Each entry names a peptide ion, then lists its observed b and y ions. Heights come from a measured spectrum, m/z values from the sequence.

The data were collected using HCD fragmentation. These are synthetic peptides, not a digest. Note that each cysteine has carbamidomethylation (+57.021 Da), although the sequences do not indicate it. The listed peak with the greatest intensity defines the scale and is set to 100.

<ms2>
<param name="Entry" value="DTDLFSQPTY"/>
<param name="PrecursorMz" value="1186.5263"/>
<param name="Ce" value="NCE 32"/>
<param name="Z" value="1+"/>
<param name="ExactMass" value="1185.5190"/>
<moz>182.081 217.082 283.129 332.109 380.182 445.193 508.240 592.261 679.293 807.352</moz>
<relInt>3 11 22 100 45 41 2 14 5 1</relInt>
<assignment>"y1" "b2" "y2" "b3" "y3" "b4" "y4" "b5" "b6" "b7"</assignment>
</ms2>

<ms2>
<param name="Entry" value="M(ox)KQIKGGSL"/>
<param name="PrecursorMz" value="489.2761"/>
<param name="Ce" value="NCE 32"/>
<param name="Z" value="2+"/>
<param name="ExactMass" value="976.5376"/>
<moz>132.102 219.134 276.138 404.196 415.758 461.272 517.280 574.356 702.414 759.418 830.509 846.450</moz>
<relInt>31 36 53 38 21 100 19 79 76 6 23 9</relInt>
<assignment>"y1" "y2" "b2" "b3" "y8^2" "y5" "b4" "y6" "y7" "b7" "y8" "b8"</assignment>
</ms2>

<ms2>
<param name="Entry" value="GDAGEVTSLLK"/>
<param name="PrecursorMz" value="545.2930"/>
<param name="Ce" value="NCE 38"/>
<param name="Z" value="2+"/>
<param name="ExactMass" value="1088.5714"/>
<moz>147.113 173.056 244.093 260.197 281.184 301.114 373.281 430.157 460.313 561.361 660.429 789.472 846.493 917.530</moz>
<relInt>48 61 31 67 1 11 26 6 54 100 91 31 72 19</relInt>
<assignment>"y1" "b2" "b3" "y2" "y5^2" "b4" "y3" "b5" "y4" "y5" "y6" "y7" "y8" "y9"</assignment>
</ms2>

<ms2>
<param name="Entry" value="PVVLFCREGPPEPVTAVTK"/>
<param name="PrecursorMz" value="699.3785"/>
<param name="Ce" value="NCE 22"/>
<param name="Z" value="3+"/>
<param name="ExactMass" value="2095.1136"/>
<moz>147.113 197.128 248.160 296.197 358.221 409.281 418.266 436.744 501.266 519.795 529.776 548.306 556.349 578.303 690.878 691.350 715.435 770.893 844.427 875.453 900.969 924.987 941.530 950.503 1000.038 1001.524 1038.583 1058.545 1224.647</moz>
<relInt>2 51 3 38 3 17 1 2 3 15 10 4 5 8 7 15 11 21 58 2 59 1 10 100 10 3 2 8 1</relInt>
<assignment>"y1" "b2" "y2" "b3" "y7^2" "b4" "y4" "b7^2" "b8^2" "y10^2" "b9^2" "y11^2" "b5" "b10^2" "y13^2" "b12^2" "y7" "y14^2" "y15^2" "b16^2" "y16^2" "b17^2" "y9" "y17^2" "y18^2" "b8" "y10" "b9" "y12"</assignment>
</ms2>

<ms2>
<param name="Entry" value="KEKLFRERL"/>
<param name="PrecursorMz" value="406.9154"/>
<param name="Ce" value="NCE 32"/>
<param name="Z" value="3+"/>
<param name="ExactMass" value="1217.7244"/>
<moz>132.102 258.145 288.203 360.711 417.246 417.253 481.301 545.822</moz>
<relInt>2 2 5 7 10 10 31 100</relInt>
<assignment>"y1" "b2" "y2" "y5^2" "y3" "y6^2" "y7^2" "y8^2"</assignment>
</ms2>

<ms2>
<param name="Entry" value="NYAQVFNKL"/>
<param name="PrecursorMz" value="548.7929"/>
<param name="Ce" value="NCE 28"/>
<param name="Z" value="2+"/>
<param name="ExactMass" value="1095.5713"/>
<moz>132.102 260.197 261.158 278.114 349.151 374.240 374.721 410.240 477.209 491.771 521.308 576.278 620.377 723.346 748.435 819.472 837.389 965.484 982.536</moz>
<relInt>3 17 1 59 34 19 2 1 10 3 35 9 28 3 30 100 1 1 5</relInt>
<assignment>"y1" "y2" "y4^2" "b2" "b3" "y3" "y6^2" "y7^2" "b4" "y8^2" "y4" "b5" "y5" "b6" "y6" "y7" "b7" "b8" "y8"</assignment>
</ms2>

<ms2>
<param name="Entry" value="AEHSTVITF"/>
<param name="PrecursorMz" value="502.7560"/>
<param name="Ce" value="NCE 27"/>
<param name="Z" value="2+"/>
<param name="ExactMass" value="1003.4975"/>
<moz>166.086 267.134 338.146 420.217 526.226 625.294 738.378 839.426</moz>
<relInt>100 80 5 11 8 52 58 22</relInt>
<assignment>"y1" "y2" "b3" "b8^2" "b5" "b6" "b7" "b8"</assignment>
</ms2>

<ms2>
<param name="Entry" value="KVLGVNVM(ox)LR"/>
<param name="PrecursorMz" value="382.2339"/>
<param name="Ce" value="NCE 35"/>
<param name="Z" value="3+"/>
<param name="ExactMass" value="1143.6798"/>
<moz>144.605 175.119 218.123 228.171 267.657 288.203 341.255 398.276 435.238 497.345 534.307 611.388 648.350 710.456 804.440</moz>
<relInt>1 64 1 9 8 100 20 87 90 47 31 22 19 3 1</relInt>
<assignment>"y2^2" "y1" "y3^2" "b2" "y4^2" "y2" "b3" "b4" "y3" "b5" "y4" "b6" "y5" "b7" "y7"</assignment>
</ms2>

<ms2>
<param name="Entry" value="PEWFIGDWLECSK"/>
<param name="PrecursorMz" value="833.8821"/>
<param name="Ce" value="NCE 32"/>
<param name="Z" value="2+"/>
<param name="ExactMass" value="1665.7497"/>
<moz>147.113 227.103 234.145 394.175 413.182 523.218 560.250 636.302 673.334 720.834 822.381 845.383 937.408 994.430 1107.514 1254.582 1440.662 1569.704</moz>
<relInt>13 100 10 32 66 29 52 19 9 3 30 6 15 83 47 33 31 7</relInt>
<assignment>"y1" "b2" "y2" "y3" "b3" "y4" "b4" "y5" "b5" "y11^2" "y6" "b7" "y7" "y8" "y9" "y10" "y11" "y12"</assignment>
</ms2>